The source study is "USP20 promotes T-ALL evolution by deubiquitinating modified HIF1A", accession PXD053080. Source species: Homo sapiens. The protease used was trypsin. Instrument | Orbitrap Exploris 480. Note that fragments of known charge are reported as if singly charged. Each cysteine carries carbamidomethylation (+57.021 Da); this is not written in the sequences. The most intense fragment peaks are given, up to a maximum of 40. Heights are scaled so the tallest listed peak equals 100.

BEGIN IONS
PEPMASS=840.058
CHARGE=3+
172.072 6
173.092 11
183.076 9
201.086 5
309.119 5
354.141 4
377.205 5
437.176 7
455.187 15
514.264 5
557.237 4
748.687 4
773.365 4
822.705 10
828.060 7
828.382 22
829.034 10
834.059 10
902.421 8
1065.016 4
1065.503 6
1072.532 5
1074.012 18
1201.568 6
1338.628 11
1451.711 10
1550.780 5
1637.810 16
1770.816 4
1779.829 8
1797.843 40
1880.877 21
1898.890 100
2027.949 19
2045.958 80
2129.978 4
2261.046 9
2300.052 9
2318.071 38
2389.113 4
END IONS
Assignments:
- GN internal, 172.072
- a2, 173.092
- b2-H2O, 183.076
- b2, 201.086
- b4-H2O, 354.141
- y3, 377.205
- b5-H2O, 455.187
- y4, 514.264
- y20^3, 773.365
- p-H2O^3, 834.059
- y7, 902.421
- y18-NH3^2, 1065.503
- y9, 1072.532
- y18^2, 1074.012
- y10, 1201.568
- y11, 1338.628
- y12, 1451.711
- y13, 1550.780
- y14, 1637.810
- y15-H2O, 1779.829
- y15, 1797.843
- y16-H2O, 1880.877
- y16, 1898.890
- y17-H2O, 2027.949
- y17, 2045.958
- y18-NH3, 2129.978
- y19, 2261.046
- y20-H2O, 2300.052
- y20, 2318.071
- y21, 2389.113
Proposed peptide: EAGNTFTCSVLHEGLHNHHTEK, 99%
Elemental formula: C106H160N34O36S | Matched intensity: 86% | Cleavages seen: 16 of 21 | Neutral mass: 2517.152 Da | Peptide ends: one end was not made by the enzyme | Order not shown by the fragments: G14-L15, H16-H18, T20-K22